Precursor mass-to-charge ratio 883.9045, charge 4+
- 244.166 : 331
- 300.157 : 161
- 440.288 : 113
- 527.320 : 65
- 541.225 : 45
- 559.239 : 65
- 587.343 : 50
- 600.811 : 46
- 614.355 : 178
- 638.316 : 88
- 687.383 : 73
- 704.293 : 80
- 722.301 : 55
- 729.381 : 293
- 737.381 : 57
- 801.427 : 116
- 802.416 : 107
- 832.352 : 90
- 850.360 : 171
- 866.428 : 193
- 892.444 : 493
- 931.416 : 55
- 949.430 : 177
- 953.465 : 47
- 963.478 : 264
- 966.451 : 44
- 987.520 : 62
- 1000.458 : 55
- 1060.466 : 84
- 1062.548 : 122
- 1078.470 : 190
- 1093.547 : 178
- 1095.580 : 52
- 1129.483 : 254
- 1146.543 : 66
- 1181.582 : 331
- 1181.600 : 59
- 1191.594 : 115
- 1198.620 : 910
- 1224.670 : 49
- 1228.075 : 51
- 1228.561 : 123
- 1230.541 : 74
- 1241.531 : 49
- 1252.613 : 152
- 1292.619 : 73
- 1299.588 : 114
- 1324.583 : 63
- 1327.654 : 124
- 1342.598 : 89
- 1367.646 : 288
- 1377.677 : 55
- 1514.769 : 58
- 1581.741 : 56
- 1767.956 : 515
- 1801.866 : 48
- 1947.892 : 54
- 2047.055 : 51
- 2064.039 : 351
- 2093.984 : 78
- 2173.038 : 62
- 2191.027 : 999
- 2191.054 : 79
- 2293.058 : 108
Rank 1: DLGDGTYQVEYTPYEEGTHSVEVAYDSSPVPK
Estimated probability: 99%
Modifications: none | Chemical formula: C156H226N36O58 | Theoretical neutral mass: 3531.5842 Da | Precursor mass error: +1.3 ppm | Matched intensity: 47% | Bonds covered: 19 of 31 | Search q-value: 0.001 | Source protein: Filamin-A isoform X1 (flna, A0A8M3AYA1) | Residues: 1222-1253 | Organism: Danio rerio | Observed mass: 3531.589 Da | Stretches of unproven order: D1-T6, Y14-E15, E16-T18, H19-V21, P29-V30, P31-K32
Identified fragments:
- y2+, 244.166
- int(EVA), 300.157
- y4+, 440.288
- y5+, 527.320
- b6-H2O+, 541.225
- b6+, 559.239
- y6+, 614.355
- b7-H2O+, 704.293
- b7+, 722.301
- y7+, 729.381
- b8-H2O+, 832.352
- b8+, 850.360
- y8+, 892.444
- b9-H2O+, 931.416
- b9+, 949.430
- y9+, 963.478
- b10-H2O+, 1060.466
- y10+, 1062.548
- b10+, 1078.470
- y21++, 1146.543
- y11+, 1191.594
- y22++, 1228.075
- b11+, 1241.531
- b12-H2O+, 1324.583
- y14+, 1514.769
- y17+, 1801.866
- y19+, 2093.984
- y20+, 2191.027

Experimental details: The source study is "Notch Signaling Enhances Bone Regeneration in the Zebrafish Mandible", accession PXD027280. This one is from Danio rerio. Proteins were subjected to digestion with trypsin. Source instrument: Q Exactive HF. Fragments with a clear isotope pattern were recalculated as singly charged ions.